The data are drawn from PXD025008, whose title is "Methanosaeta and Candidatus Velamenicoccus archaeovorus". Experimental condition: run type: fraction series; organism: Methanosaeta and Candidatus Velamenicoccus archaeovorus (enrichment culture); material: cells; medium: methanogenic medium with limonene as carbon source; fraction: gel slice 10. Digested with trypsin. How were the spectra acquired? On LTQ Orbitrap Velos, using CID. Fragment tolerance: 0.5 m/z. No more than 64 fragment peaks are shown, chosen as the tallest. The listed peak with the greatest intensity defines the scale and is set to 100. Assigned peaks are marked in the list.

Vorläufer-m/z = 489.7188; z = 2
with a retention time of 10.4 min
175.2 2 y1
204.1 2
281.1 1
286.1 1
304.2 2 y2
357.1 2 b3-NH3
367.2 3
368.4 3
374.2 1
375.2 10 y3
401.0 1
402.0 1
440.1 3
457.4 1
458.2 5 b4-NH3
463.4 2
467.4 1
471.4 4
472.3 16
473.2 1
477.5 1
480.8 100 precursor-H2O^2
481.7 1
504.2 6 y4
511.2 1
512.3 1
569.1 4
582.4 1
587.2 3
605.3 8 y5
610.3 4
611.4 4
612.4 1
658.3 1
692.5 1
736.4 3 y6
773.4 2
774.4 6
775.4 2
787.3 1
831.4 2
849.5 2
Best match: QNMTEAER (very strong, 99%)
Mods: none | Chemical formula: C37H63N13O16S | Theoretical neutral mass: 977.4236 Da | Intensity explained: 62% | Bond coverage: 6 of 7 | Residues the ladder does not order: Q1-N2